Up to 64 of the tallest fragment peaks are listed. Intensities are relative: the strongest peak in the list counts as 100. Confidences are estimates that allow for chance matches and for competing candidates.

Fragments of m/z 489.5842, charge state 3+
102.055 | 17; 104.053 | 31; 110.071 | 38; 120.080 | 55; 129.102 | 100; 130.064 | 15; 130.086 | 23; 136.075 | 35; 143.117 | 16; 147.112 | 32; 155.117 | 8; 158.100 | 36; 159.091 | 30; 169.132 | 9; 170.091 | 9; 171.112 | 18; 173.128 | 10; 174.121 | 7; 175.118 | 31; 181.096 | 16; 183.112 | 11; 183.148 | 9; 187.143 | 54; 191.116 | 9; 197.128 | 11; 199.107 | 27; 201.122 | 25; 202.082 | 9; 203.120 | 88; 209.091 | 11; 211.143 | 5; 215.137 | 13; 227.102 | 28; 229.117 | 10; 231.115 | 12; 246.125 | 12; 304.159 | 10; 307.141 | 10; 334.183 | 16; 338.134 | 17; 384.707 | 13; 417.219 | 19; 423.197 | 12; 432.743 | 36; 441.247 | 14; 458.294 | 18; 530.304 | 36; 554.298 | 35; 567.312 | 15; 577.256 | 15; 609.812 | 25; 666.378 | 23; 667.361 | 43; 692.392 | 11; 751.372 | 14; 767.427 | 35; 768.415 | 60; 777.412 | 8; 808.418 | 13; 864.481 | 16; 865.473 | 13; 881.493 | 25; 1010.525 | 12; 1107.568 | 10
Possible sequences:
1. MVEPELTHLNQR 99%
Molecular formula: C62H103N19O20S
Calculated monoisotopic mass: 1465.7347 Da
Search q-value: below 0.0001
Protein: Uncharacterized protein (MEDL_57122, A0A8S3UMH7)
Location: 115-126
Species: Mytilus edulis
Order taken from the database: M1-V2, N10-Q11
Labelled peaks:
  175.118 y1
  417.219 y3
  530.304 y4
  667.361 y5
  334.183 y5 2+
  768.415 y6
  384.707 y6 2+
  881.493 y7
  441.247 y7 2+
  1010.525 y8
  1107.568 y9
  554.298 y9 2+
  231.115 b2
  751.372 y6-NH3
  432.743 y7-NH3 2+
  609.812 y10-H2O 2+
  203.120 a2
  102.055 Imm-E
  104.053 Imm-M
  110.071 Imm-H

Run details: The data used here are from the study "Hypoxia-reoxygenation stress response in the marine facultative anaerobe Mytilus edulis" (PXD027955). This one is from Mytilus edulis. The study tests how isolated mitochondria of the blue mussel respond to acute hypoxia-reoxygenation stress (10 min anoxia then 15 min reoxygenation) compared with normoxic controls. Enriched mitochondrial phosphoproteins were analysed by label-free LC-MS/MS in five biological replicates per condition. Proteolysis was carried out with trypsin. Recorded on Q Exactive.